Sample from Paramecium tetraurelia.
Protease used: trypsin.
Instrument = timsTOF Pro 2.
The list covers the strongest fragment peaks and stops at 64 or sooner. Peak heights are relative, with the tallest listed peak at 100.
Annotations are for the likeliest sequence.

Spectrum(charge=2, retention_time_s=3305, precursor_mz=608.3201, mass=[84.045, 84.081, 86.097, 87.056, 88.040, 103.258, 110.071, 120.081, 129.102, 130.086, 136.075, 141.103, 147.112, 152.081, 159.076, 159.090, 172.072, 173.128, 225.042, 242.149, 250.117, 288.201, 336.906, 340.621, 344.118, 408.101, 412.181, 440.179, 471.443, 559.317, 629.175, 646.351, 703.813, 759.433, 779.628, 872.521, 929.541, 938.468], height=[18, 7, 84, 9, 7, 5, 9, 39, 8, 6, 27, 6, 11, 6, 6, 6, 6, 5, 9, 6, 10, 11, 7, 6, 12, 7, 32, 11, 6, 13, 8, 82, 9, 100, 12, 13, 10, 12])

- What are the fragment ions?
  - 288.201: y2
- 559.317: y5
- 646.351: y6
- 759.433: y7
- 872.521: y8
- 929.541: y9
- 344.118: b4
- 440.179: b5-NH3
- 88.040: a1
- 159.076: SA internal
- 172.072: GN internal
- 84.045: immonium E-H2O
- 86.097: immonium L/I
- 87.056: immonium N

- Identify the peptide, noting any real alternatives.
  DGNGLISAAELR (prob. 0.99)

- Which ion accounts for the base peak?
  mz=759.433; ion=y7; description=the last 7 residues (ISAAELR), charge 1+

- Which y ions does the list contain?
  y2, y5, y6, y7, y8 and y9.